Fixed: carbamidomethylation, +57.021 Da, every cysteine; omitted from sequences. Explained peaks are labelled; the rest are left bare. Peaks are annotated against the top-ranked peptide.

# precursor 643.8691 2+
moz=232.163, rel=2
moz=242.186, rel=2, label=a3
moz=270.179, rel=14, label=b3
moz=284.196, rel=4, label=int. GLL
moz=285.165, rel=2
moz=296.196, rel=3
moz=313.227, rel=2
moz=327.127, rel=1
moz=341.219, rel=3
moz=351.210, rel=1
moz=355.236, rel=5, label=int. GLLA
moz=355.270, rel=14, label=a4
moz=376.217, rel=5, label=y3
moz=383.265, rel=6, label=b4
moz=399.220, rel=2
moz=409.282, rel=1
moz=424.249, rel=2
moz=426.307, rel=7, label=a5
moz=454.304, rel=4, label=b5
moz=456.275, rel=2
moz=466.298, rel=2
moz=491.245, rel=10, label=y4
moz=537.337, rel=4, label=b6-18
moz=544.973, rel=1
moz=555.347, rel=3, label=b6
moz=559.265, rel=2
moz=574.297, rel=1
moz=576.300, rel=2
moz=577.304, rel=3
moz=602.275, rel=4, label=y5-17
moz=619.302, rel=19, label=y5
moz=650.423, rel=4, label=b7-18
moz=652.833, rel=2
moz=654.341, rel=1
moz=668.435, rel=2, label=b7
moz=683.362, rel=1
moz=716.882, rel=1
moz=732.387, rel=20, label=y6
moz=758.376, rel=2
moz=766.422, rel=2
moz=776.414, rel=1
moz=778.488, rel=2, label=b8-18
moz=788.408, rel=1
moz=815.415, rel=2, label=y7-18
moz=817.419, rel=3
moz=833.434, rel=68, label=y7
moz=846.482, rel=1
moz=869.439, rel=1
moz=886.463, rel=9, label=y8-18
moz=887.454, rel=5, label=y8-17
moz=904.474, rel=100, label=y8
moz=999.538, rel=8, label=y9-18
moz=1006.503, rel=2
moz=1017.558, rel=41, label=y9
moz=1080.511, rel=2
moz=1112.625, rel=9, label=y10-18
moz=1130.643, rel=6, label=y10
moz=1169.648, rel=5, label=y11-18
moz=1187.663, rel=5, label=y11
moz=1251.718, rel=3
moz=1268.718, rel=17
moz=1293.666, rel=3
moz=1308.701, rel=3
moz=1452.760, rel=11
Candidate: VGLLATLQDTQK
Conf.: 0.99
Mods: none
Calculated mass: 1285.7242 Da
Bonds covered: 9 of 11
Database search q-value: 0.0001
From protein: Protein bicaudal D homolog 2 (Bicd2, Q921C5)
Species: Mus musculus
Neutral mass: 1285.724 Da
Order not fixed by the main ion series: T10-K12

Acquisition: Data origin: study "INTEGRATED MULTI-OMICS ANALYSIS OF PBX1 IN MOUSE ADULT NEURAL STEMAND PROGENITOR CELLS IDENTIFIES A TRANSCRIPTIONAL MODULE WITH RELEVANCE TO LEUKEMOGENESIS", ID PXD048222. The sample was prepared from Mus musculus. Peptides were produced with trypsin as the protease. Measured on timsTOF Pro 2. Fragments with a clear isotope pattern were recalculated as singly charged ions.